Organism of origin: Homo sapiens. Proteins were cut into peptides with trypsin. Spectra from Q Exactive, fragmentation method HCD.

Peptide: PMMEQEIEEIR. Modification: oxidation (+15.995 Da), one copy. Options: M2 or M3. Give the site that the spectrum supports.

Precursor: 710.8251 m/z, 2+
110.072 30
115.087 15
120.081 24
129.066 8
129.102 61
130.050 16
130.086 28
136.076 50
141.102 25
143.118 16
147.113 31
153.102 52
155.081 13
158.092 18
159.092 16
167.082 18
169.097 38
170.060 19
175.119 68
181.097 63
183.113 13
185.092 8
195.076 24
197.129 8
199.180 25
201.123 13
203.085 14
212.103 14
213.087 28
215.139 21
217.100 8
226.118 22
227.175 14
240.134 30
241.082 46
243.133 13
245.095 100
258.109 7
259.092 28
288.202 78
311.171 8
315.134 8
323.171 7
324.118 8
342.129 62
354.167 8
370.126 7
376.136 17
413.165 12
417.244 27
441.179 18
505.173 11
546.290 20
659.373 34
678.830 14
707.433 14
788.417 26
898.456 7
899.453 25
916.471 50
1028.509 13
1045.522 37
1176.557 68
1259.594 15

The modification is assigned to M2: PM(ox)MEQEIEEIR. For b2 at 245.095 and y9 at 1176.557, M2 gives a match and placement on M3 gives none.

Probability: 0.99
Annotated peaks: 158.092 = y1-NH3, 175.119 = y1, 181.097 = b2-CH4SO, 217.100 = a2, 245.095 = b2, 288.202 = y2, 376.136 = b3, 417.244 = y3, 441.179 = b4-CH4SO, 505.173 = b4, 546.290 = y4, 659.373 = y5, 678.830 = prec-CH4SO^2+, 788.417 = y6, 898.456 = y7-H2O, 899.453 = y7-NH3, 916.471 = y7, 1045.522 = y8, 1176.557 = y9, 1259.594 = y10-CH4SO